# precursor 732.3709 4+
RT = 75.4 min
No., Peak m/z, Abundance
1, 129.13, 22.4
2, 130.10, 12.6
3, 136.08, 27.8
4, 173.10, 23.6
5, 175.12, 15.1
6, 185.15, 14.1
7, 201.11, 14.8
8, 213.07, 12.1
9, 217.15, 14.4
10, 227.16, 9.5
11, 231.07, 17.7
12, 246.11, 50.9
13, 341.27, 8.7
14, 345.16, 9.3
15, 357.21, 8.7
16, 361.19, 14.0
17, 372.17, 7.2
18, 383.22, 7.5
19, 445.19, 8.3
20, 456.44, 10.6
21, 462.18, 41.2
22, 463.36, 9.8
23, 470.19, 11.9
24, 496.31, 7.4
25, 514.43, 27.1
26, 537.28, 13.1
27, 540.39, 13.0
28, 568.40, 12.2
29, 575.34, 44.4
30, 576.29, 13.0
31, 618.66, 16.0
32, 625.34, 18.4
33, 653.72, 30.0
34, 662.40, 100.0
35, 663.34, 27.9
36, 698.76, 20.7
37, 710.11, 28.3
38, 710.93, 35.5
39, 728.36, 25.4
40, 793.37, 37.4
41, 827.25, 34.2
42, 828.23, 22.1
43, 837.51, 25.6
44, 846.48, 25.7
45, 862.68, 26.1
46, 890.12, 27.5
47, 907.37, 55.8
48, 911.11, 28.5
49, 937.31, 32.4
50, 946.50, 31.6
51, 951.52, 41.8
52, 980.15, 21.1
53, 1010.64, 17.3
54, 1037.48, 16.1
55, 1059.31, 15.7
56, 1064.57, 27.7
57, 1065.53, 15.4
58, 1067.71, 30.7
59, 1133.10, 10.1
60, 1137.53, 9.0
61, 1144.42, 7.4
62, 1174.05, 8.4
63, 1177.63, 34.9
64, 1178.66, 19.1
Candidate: DGNLHEGDIILKINGTVTENMSLTDAR - 0.99
Modifications: none | Formula: C122H204N36O45S | Calculated monoisotopic mass: 2925.4502 Da | Mass error: +1.5 ppm | Bond coverage: 16 of 26 | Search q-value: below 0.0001 | Organism: Mus musculus | Measured neutral mass: 2925.454 Da | Residues whose order the peaks leave open: D1-G2, N3-H5, E6-I9, K12-I13, N14-V17
Matched peaks:
173.10: b2
175.12: y1
246.11: y2
361.19: y3
372.17: a4
383.22: b4-NH3
445.19: y4-NH3
462.18: y4
463.36: y4 isotope
537.28: b5
575.34: y5
576.29: y5 isotope
662.40: y6
663.34: y6 isotope
710.11: b13++
793.37: y7
907.37: y8
946.50: b18++
951.52: b9
1010.64: b19++
1064.57: b10
1065.53: b10 isotope
1067.71: b20++
1133.10: b21++
1137.53: y10
1177.63: b11
1178.66: b11 isotope

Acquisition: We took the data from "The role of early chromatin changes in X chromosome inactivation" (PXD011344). The sample is from Mus musculus. Recorded for this sample: strain: TX1072 female embryonic stem cell line or derived clone; material: embryonic stem cell nuclear extract; extract: anti-FLAG immunoprecipitation, on-bead digest. Proteolysis was carried out with trypsin. Fragmentation was carried out by HCD, with Orbitrap Fusion as the instrument. MS2 resolution: low (0.5 m/z tolerance).